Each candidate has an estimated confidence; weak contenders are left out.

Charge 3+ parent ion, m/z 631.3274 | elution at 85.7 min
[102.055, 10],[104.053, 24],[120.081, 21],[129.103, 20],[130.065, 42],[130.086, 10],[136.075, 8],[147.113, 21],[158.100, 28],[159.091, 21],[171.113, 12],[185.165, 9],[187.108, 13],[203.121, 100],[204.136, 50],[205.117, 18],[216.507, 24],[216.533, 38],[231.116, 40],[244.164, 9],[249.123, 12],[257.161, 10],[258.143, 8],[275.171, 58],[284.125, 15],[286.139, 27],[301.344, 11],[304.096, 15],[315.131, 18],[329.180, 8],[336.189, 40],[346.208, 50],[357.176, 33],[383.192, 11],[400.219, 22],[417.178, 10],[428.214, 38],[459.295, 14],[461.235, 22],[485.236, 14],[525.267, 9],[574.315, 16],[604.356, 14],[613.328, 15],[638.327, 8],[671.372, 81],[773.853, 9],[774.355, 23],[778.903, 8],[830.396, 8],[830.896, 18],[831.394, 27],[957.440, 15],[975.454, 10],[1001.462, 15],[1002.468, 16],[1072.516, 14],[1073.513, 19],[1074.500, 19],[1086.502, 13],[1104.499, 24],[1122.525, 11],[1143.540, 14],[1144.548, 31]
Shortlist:
1. EFELRSSWSVPDALQK (85%)
Monoisotopic mass: 1890.9476 Da | Mass error: +6.8 ppm | Bonds covered: 6 of 15 | Protein: Stromal interaction molecule 2 (Stim2, P83093) | Residues: 338-353 | Organism: Mus musculus | Neutral mass: 1890.960 Da
Matched peaks:
y1: 147.113
y2: 275.171
y4: 459.295
y5: 574.315
y6: 671.372
y6++: 336.189
b9: 1122.525
y1-H2O: 129.103
y1-NH3: 130.086
y2-H2O: 257.161
y2-NH3: 258.143
b7-H2O: 831.394
b9-H2O: 1104.499
a1: 102.055
a2: 249.123
PDA internal: 284.125
VPDA internal: 383.192
DALQ internal: 428.214
PDALQ internal: 525.267
imm F: 120.081
imm W: 159.091

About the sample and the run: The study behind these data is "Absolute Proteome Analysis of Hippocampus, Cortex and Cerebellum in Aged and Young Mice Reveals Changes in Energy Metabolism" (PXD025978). Species sampled: Mus musculus. Conditions of this sample: strain: C57BL/10J; extract: SDS lysate, MED FASP LysC and trypsin digest. Digestion protease: trypsin. Instrument = Q Exactive HF; fragmentation = HCD.